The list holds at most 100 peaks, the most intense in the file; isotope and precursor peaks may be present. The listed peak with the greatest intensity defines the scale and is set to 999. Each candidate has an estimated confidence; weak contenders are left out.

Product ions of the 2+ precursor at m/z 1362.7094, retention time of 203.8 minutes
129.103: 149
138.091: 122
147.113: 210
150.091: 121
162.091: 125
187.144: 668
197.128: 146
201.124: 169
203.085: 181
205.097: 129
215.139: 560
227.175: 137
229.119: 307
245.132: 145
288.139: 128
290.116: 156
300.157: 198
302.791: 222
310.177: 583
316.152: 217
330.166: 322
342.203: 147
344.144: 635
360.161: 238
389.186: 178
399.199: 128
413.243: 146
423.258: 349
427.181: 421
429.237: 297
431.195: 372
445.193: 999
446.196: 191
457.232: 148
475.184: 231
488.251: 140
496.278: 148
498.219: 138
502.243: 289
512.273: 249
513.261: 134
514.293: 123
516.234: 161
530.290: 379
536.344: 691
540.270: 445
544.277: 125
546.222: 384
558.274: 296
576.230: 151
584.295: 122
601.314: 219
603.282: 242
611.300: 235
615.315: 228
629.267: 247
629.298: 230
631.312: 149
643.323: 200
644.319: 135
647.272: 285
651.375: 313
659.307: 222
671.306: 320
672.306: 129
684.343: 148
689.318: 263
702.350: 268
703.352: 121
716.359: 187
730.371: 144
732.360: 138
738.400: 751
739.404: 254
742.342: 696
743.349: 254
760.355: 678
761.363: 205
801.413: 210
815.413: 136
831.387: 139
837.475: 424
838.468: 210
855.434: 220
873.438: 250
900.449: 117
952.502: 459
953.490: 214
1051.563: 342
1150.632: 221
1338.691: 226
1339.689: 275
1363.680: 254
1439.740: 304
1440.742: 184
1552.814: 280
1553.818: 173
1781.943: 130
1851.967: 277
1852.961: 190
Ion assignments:
- y(1)-H2O, 129.103
- y(1), 147.113
- a(2), 187.144
- b(2)-H2O, 197.128
- internal-LD-CO, 201.124
- internal-MA, 203.085
- b(2), 215.139
- internal-IL, 227.175
- internal-LD, 229.119
- internal-IM, 245.132
- internal-GMV, 288.139
- internal-TGM, 290.116
- internal-IAD, 300.157
- y(2), 310.177
- internal-SDL, 316.152
- b(3), 330.166
- internal-DIL, 342.203
- internal-LDD, 344.144
- internal-DIM, 360.161
- internal-TGMV, 389.186
- y(3), 423.258
- b(4)-H2O, 427.181
- internal-SDLL, 429.237
- internal-DIMA, 431.195
- b(4), 445.193
- b(4) iso1, 446.196
- internal-LDDI, 457.232
- internal-DDIM, 475.184
- y(4), 536.344
- b(5)-H2O, 540.270
- b(5), 558.274
- y(5), 651.375
- b(6)-H2O, 671.306
- b(6)-H2O iso1, 672.306
- b(6), 689.318
- a(7), 732.360
- y(6), 738.400
- y(6) iso1, 739.404
- b(7)-H2O, 742.342
- b(7)-H2O iso1, 743.349
- b(7), 760.355
- b(7) iso1, 761.363
- y(7), 837.475
- b(8)-H2O, 855.434
- b(8), 873.438
- y(8), 952.502
- y(9), 1051.563
- y(10), 1150.632
- y(12), 1338.691
- y(12) iso1, 1339.689
- y(13), 1439.740
- y(13) iso1, 1440.742
- y(14), 1552.814
- y(14) iso1, 1553.818
- y(17), 1851.967
- y(17) iso1, 1852.961
Proposed sequence: TLDDIMAIADILTGMVVDVSDLLYK (almost certain)
Molecular formula: C121H202N26O40S2; Error: +1.1 ppm; Bonds covered: 20 of 24; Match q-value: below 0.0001; Protein match: Adenylosuccinate synthetase (purA, B4F271); Residues: 187-211; Observed mass: 2723.404 Da

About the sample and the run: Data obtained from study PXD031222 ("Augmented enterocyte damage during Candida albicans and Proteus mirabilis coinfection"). The study covers Candida albicans and Proteus mirabilis HI4320. Conditions of this sample: strain: HI4320; medium: KBM cell culture medium; treatment: none (unconditioned medium); time: 5 h. Proteolysis: trypsin. The measurements were made on Q Exactive HF.